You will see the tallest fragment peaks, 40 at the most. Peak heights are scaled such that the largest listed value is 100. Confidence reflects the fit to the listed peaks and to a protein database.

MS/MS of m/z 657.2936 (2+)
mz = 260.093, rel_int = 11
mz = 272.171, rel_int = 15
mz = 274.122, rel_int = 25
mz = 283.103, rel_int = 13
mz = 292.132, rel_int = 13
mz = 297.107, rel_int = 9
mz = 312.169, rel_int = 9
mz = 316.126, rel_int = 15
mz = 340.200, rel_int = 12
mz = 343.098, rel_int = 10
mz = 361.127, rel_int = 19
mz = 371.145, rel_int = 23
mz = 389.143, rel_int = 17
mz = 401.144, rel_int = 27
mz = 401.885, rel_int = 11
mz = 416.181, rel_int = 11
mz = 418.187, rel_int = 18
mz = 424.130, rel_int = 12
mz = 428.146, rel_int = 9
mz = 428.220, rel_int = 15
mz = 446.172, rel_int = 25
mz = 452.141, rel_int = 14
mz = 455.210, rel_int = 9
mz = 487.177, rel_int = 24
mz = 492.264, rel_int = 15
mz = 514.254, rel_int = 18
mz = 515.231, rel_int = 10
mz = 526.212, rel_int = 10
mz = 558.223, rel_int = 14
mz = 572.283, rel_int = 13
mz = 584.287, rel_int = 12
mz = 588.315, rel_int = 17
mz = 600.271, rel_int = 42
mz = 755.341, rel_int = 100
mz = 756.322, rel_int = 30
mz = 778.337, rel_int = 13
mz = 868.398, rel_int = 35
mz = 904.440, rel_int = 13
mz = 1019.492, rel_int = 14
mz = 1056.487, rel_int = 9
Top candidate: GSDWLGDQDAIH
Match confidence: 50%
Lower-ranked matches: none of these (confidence 50%)
Neutral mass: 1312.573 Da
Peak identities: 260.09: b3 | 340.20: y3 | 389.14: internal SDW | 446.17: b4 | 755.34: y7

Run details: The biological source of the sample is Mus musculus. The digesting enzyme was trypsin. MS used: impact II.